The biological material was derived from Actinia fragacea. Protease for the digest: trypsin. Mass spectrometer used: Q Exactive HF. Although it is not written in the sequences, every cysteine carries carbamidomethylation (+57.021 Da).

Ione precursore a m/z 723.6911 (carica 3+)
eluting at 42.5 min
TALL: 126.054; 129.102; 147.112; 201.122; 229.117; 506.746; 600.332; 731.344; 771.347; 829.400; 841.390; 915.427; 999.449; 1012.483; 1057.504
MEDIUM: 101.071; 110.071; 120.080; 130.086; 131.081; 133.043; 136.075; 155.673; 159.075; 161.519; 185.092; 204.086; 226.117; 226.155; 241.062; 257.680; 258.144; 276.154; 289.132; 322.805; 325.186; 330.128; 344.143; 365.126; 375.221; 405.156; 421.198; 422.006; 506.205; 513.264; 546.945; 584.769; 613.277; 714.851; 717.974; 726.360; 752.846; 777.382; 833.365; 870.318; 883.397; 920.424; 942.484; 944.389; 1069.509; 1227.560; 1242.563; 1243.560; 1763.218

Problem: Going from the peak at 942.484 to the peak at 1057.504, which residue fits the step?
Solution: The peaks are 115.020 apart, matching aspartate (D) with residue mass 115.027.

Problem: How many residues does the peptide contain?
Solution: It contains 19 residues.

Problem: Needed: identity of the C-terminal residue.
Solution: Lysine [K].

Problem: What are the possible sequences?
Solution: {"SAPKEEEIDIDLNDPQVEK": "very strong, 99%"}

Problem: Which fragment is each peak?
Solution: 600.332 = y5, 129.102 = y1-H2O, 999.449 = b9, 829.400 = y7, 1057.504 = y9, 147.112 = y1, 771.347 = b7, 726.360 = internal PKEEEI, 131.081 = a2, 1227.560 = b11, 613.277 = internal PKEEE, 159.075 = b2, 942.484 = y8, 258.144 = y2-H2O, 344.143 = internal DID, 130.086 = y1-NH3, 101.071 = immonium Q, 375.221 = y3, 276.154 = y2, 325.186 = internal PQV, 513.264 = b5